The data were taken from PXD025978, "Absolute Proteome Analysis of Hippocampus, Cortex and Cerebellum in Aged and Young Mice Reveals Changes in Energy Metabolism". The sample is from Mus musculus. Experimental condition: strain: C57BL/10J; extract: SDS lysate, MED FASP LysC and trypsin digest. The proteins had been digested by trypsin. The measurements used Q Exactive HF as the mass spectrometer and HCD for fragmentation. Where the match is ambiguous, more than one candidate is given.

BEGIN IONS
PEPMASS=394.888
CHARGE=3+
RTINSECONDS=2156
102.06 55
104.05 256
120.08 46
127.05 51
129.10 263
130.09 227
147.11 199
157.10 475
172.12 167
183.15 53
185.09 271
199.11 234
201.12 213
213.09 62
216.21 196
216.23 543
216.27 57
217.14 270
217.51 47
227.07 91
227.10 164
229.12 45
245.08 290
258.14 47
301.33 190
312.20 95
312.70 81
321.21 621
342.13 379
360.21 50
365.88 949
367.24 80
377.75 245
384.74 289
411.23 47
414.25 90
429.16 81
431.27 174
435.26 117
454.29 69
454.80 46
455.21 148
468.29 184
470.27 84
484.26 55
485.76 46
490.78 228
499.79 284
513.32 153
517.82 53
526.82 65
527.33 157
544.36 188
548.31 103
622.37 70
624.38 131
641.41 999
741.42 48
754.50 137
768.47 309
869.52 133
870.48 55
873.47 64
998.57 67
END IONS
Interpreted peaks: y1 147.11 | y3 431.27 | y4 544.36 | y5 641.41 | y5²⁺ 321.21 | y6 754.50 | y6²⁺ 377.75 | y7 869.52 | y7²⁺ 435.26 | y8 998.57 | y8²⁺ 499.79 | y9²⁺ 548.31 | y9³⁺ 365.88 | b2 185.09 | b4 429.16 | y1-H2O 129.10 | y1-NH3 130.09 | y2-NH3 258.14 | y3-NH3 414.25 | y4-NH3 527.33 | y5-NH3 624.38 | y5-NH3²⁺ 312.70 | y8-H2O²⁺ 490.78 | a2 157.10 | int PE-CO 199.11 | int DL-CO 201.12 | int ED-H2O 227.07 | int PE 227.10 | int DL 229.12 | int ED 245.08 | int PED 342.13 | int PLR 367.24 | int PEDL 455.21 | imm E 102.06
Shortlist:
#1 SPEDLPLRQK (confidence 99%)
Mods: none | Calculated mass: 1181.6404 Da | Matched intensity: 68% | Cleavages seen: 8 of 9 | Source protein: Wolframin (Wfs1, P56695) | Taxon: Mus musculus | Observed mass: 1181.642 Da